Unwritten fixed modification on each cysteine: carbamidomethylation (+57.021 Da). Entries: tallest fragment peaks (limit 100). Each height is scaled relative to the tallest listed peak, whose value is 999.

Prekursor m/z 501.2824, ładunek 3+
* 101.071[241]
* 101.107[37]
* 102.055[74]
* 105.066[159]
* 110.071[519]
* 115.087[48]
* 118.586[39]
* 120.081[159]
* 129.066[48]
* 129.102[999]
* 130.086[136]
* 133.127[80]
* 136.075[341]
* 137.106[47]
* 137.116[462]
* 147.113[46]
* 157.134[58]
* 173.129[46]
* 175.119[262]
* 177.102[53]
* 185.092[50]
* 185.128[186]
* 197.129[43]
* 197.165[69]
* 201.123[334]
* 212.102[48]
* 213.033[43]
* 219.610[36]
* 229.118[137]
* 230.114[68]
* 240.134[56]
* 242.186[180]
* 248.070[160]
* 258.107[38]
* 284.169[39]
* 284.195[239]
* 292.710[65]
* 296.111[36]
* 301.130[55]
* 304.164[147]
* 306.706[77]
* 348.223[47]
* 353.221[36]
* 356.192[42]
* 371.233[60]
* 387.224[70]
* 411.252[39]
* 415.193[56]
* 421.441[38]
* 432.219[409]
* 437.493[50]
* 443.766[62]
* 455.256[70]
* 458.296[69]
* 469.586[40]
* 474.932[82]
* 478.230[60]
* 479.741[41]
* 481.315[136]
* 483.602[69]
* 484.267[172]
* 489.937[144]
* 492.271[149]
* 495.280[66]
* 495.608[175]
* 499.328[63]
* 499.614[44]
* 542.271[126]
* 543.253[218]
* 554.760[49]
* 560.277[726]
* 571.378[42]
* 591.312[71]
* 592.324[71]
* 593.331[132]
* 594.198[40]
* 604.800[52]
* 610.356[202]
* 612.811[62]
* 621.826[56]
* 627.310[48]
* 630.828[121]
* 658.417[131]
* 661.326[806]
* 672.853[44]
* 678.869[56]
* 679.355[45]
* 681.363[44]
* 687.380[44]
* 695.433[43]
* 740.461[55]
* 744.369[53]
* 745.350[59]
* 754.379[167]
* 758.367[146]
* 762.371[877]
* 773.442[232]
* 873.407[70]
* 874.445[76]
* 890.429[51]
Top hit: KLKEIQTTQQER
Reliability: 99%
Mods: none | Explained intensity: 39% | Stretches of unproven order: K3-E4
Peak assignments: y6 = 762.371, y5 = 661.326, y4 = 560.277, y3 = 432.219, y1 = 175.119, imm. Q = 101.071, y4-NH3 = 543.253, b2 = 242.186, precursor-NH3+++ = 495.608, y2 = 304.164, b4-H2O = 481.315, y4-H2O = 542.271, y10++ = 630.828, b5++ = 306.706, imm. E = 102.055, y7-NH3 = 873.407, precursor-H2O+++ = 495.280, b4 = 499.328, y6-NH3 = 745.350, y10-H2O++ = 621.826, y3-NH3 = 415.193, b6 = 740.461, y6-H2O = 744.369, y7 = 890.429, y11++ = 687.380, a1 = 101.107

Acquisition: Sample species: Homo sapiens. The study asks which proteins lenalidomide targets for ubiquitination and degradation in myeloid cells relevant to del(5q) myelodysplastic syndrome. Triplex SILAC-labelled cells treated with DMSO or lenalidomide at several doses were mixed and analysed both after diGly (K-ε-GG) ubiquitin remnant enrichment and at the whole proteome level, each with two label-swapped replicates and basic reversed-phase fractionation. The sample: extract: whole proteome; method: triplex SILAC (light/medium/heavy), basic reversed-phase fractionation, Q Exactive; silac mix: light lenalidomide 1 uM, medium lenalidomide 10 uM, heavy DMSO; fraction: 14. The proteins underwent trypsin digestion. Fragment ions were generated by HCD.